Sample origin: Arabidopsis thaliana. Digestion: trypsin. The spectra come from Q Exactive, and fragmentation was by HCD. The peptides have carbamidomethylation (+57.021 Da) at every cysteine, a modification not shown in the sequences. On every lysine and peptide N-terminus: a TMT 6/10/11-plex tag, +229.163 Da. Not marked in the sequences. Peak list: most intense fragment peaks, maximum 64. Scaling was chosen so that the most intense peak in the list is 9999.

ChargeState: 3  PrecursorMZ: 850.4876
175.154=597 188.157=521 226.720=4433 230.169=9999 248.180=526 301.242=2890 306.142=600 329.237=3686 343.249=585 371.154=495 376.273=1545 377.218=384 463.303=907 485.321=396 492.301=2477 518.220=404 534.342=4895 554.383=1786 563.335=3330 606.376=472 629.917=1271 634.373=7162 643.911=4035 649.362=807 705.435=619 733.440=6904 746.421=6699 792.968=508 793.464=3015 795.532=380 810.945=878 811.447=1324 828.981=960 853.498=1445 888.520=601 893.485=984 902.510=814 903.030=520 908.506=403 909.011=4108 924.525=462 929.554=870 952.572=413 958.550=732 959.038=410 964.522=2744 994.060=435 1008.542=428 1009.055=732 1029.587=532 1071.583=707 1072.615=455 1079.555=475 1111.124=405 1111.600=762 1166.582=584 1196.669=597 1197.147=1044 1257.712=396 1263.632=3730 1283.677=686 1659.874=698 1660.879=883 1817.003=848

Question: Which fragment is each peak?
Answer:
intact tag 230.169
b4 634.373
b5 733.440
y5 746.421
y3 534.342
y13++ 909.011
b8++ 643.911
y10 1263.632
b1 329.237
b3 563.335
b11++ 793.464
a1 301.242
y7 964.522
b2 492.301
internal-PVK 554.383
y1 376.273
internal-PVKPSD 853.498
y11++ iso1 811.447
y6 893.485
b12++ 828.981
y2 463.303
y11++ 810.945
b7 929.554
y13 1817.003
b13++ 902.510
y4 649.362
y14++ 958.550
b15++ iso1 1009.055
a5 705.435
internal-YAA 306.142
y9 1166.582
y16++ 1029.587
internal-PSDA 371.154
y8 1079.555
a4 606.376
y15++ 994.060
b15++ 1008.542
y14++ iso1 959.038
y17++ 1111.124
internal-PSDAF 518.220

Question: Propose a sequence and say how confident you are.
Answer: VYAAVPVKPSDAFPN[Deamidated]ASK
Assignment confidence: 99%

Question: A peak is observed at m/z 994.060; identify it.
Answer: That peak, m/z 994.060, is y15++: the last 15 residues (AVPVKPSDAFPNASK), charge 2+.